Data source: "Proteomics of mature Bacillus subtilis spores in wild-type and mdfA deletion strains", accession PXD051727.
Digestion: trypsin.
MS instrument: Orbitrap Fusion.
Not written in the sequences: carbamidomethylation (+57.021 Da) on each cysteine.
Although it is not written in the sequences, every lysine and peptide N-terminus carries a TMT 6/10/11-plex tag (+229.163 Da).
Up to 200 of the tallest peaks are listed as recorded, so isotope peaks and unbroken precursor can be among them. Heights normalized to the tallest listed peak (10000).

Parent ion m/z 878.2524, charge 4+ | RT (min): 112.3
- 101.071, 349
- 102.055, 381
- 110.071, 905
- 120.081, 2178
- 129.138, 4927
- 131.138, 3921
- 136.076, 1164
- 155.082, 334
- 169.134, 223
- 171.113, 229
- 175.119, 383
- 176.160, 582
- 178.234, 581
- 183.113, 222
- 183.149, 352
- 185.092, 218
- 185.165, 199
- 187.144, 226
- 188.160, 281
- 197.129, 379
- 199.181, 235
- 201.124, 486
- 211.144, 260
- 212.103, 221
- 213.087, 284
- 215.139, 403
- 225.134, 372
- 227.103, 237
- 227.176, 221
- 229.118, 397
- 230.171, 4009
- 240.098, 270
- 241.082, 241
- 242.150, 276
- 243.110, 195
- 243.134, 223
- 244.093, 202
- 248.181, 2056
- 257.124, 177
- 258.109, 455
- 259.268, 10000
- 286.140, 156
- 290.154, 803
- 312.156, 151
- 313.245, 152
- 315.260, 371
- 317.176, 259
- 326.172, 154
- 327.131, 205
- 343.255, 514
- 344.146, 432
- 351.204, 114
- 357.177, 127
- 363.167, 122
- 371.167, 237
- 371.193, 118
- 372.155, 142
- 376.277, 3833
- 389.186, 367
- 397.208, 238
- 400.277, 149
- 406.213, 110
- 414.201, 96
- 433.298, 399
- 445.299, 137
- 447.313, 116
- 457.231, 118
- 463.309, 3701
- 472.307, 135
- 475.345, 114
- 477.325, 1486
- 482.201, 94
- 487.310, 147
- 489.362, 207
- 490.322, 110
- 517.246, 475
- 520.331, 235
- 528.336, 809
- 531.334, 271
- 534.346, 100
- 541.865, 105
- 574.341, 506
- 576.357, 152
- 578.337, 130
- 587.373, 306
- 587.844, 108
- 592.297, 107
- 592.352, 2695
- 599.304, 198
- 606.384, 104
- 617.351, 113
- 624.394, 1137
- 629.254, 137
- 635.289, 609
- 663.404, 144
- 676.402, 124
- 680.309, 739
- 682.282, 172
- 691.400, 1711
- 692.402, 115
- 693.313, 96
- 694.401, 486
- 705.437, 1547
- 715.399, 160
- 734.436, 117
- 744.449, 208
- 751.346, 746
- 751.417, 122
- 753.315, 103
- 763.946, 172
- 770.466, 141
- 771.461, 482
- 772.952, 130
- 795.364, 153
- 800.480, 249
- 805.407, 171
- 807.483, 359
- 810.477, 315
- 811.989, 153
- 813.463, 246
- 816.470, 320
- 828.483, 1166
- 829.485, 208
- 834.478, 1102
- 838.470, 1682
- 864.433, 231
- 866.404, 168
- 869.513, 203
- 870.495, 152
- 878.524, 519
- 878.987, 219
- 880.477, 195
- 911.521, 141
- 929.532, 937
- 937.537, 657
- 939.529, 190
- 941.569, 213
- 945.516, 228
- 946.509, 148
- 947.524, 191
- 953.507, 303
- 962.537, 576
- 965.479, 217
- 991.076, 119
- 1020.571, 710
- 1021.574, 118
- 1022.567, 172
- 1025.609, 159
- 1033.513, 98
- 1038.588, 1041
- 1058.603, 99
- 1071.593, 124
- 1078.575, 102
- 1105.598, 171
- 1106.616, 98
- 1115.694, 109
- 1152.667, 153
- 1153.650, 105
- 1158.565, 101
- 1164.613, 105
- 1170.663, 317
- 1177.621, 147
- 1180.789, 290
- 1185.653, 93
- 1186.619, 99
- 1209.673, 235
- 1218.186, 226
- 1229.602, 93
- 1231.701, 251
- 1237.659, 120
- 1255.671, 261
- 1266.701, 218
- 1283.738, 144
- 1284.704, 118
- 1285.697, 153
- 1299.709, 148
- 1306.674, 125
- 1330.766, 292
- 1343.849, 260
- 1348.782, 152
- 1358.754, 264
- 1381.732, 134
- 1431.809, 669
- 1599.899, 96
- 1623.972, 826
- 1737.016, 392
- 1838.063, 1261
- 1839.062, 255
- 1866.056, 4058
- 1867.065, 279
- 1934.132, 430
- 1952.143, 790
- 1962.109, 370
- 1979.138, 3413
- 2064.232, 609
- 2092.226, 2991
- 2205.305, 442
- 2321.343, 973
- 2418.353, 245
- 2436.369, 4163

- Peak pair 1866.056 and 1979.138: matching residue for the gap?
  Spacing 113.082 -> leucine or isoleucine (L/I), residue mass 113.084.

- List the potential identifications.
  IGQYFVTINKNELLLDDLQELESK
ID confidence: 0.99

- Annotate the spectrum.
  376.277 -> y1, 463.309 -> y2, 592.352 -> y3, 705.437 -> y4, 834.478 -> y5, 962.537 -> y6, 343.255 -> b1, 400.277 -> b2, 528.336 -> b3, 691.400 -> b4, 838.470 -> b5, 937.537 -> b6, 1038.588 -> b7, 811.989 -> b10++, 1737.016 -> b11, 1866.056 -> b12, 1979.138 -> b13, 2092.226 -> b14, 2205.305 -> b15, 1218.186 -> b17++, 445.299 -> y2-H2O, 574.341 -> y3-H2O, 816.470 -> y5-H2O, 945.516 -> y6-NH3, 1058.603 -> y7-NH3, 1020.571 -> b7-H2O, 1962.109 -> b13-NH3, 2418.353 -> b17-NH3, 1209.673 -> b17-NH3++, 315.260 -> a1, 663.404 -> a4, 810.477 -> a5, 1838.063 -> a12, 2064.232 -> a14, 1170.663 -> precursor+++, 183.113 -> int(VT-H2O), 187.144 -> int(TI-CO), 197.129 -> int(TI-H2O), 199.181 -> int(LL-CO), 201.124 -> int(VT), 215.139 -> int(TI), 227.176 -> int(LL), 229.118 -> int(LD), 240.098 -> int(QE-H2O), 242.150 -> int(LQ), 243.134 -> int(EL), 244.093 -> int(NE), 258.109 -> int(QE), 344.146 -> int(LDD), 357.177 -> int(NEL), 371.193 -> int(LQE), 457.231 -> int(LLDD), 472.307 -> int(NK), 715.399 -> int(NKNE), 101.071 -> Q immonium, 102.055 -> E immonium, 120.081 -> F immonium, 136.076 -> Y immonium, 230.171 -> intact tag, 129.138 -> reporter ion, 131.138 -> reporter ion, 692.402 -> b4 iso1, 1021.574 -> b7-H2O iso1, 1839.062 -> a12 iso1, 1867.065 -> b12 iso1

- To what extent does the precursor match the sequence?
  Since the calculated m/z is 878.2482, the error works out to +4.8 ppm.

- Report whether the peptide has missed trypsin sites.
  The number of missed sites is 1: after K10.